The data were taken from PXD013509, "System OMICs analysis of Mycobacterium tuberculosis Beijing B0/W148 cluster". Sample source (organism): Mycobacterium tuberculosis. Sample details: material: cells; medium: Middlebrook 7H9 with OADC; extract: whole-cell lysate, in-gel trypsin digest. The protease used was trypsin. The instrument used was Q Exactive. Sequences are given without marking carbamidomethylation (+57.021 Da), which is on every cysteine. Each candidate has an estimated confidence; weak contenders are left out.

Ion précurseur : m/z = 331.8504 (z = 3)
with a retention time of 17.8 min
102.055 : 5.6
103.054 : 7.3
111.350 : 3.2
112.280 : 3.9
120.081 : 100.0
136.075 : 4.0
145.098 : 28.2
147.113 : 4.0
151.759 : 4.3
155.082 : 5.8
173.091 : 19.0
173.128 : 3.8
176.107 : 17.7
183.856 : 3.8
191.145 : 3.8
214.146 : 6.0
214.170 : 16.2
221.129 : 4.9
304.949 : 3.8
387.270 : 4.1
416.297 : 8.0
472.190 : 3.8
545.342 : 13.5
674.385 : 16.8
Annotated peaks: 102.055 (immonium E), 120.081 (immonium F), 145.098 (int TA-CO), 147.113 (y1), 155.082 (int TA-H2O), 173.091 (int TA), 221.129 (a2), 416.297 (y3), 545.342 (y4), 674.385 (y5)
Proposed peptide: FTAEELRK, probability 0.99
Molecular formula: C44H72N12O14
Protein match: Heparin-binding hemagglutinin (hbhA, P9WIP9)
Protein positions: 75-82
Taxon: Mycobacterium tuberculosis